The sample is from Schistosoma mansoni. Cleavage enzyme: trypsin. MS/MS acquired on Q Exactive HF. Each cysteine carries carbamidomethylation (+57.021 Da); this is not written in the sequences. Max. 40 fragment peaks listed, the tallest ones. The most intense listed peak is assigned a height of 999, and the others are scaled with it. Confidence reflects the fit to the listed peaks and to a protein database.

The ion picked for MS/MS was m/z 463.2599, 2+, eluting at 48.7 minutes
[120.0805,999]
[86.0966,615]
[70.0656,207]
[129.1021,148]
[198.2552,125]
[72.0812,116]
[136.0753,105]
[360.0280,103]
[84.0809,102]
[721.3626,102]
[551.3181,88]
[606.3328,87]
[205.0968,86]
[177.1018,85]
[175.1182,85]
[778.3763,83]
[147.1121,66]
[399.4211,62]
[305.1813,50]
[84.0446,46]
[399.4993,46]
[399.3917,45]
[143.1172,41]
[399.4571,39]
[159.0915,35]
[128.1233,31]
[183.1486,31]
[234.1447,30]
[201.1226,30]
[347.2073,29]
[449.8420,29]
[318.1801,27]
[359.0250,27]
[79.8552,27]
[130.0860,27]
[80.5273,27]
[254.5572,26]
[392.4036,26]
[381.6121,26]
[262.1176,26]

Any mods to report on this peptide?
No modifications to list.

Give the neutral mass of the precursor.
Evaluating 2 × (m/z − 1.00728) gives 924.505 Da.

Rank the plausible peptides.
FGGIFVASK (prob. 99%)

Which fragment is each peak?
72.08 -> immonium V; 84.08 -> immonium K-NH3; 86.10 -> immonium L/I; 120.08 -> immonium F; 129.10 -> y1-H2O; 130.09 -> y1-NH3; 147.11 -> y1; 177.10 -> a2; 205.10 -> b2; 234.14 -> y2; 262.12 -> b3; 305.18 -> y3; 318.18 -> internal GIF; 551.32 -> y5